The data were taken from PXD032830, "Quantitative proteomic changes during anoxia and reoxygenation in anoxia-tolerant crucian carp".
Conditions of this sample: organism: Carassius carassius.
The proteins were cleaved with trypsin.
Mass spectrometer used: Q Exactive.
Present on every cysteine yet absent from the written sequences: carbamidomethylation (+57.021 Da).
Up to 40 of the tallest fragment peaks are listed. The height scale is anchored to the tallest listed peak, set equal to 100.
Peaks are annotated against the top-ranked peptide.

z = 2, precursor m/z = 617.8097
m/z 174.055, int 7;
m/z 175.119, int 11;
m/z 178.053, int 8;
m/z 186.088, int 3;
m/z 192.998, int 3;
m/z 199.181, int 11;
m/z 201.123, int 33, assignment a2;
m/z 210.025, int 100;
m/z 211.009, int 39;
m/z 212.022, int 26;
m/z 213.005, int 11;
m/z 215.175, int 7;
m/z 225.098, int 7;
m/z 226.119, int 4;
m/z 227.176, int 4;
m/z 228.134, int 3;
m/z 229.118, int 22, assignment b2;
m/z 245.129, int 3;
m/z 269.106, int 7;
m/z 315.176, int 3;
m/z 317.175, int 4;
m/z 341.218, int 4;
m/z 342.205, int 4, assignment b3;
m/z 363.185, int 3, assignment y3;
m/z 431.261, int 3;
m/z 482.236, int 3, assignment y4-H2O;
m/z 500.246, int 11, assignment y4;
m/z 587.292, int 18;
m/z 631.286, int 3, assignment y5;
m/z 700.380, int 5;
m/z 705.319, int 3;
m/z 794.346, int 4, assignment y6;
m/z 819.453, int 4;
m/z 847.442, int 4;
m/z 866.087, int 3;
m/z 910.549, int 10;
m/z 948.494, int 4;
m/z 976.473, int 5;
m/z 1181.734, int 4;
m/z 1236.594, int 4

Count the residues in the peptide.
A total of 10 residues.

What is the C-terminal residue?
E, that is, glutamate.

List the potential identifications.
DLLVYMHSKE
Certainty: almost certain
Not ruled out: none

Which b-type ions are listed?
b2 and b3.

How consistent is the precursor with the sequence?
Computed m/z 617.8105, giving -1.2 ppm error.